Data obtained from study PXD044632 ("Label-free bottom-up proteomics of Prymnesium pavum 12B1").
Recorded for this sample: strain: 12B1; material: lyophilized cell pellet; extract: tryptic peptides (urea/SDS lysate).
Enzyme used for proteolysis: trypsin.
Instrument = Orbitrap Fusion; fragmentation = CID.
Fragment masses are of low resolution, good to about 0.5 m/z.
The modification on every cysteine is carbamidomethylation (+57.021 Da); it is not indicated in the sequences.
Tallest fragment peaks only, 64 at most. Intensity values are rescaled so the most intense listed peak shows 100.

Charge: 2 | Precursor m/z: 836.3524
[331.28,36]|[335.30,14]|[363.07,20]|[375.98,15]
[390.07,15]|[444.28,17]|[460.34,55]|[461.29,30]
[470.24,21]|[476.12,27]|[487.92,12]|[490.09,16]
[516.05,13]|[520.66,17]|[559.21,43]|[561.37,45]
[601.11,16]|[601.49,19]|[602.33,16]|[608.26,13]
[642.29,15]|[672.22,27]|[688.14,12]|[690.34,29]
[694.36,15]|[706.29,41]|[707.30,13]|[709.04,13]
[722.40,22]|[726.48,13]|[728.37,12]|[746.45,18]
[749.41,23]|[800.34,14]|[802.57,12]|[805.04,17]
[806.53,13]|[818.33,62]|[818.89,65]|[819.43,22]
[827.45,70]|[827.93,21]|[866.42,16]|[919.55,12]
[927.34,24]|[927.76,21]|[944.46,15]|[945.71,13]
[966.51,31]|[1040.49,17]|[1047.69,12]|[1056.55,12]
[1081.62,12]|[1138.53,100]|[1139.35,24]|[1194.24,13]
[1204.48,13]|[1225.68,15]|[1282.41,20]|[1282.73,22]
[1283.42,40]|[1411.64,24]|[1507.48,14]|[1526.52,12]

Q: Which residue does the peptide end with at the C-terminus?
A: K, that is, lysine.

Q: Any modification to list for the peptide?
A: No, none to report.

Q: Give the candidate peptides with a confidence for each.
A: EMEGSGDEDYVELAK (prob. 99%)

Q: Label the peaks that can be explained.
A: {"1138.53": "y10", "827.45": "p-H2O 2+", "460.34": "y4", "559.21": "y5", "706.29": "b7", "331.28": "y3", "966.51": "y8", "1139.35": "y10 iso1", "1411.64": "y13", "1282.73": "y12", "722.40": "y6", "390.07": "b3", "1225.68": "y11", "707.30": "b7 iso1", "1081.62": "y9"}

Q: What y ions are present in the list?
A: y3, y4, y5, y6, y8, y9, y10, y11, y12 and y13.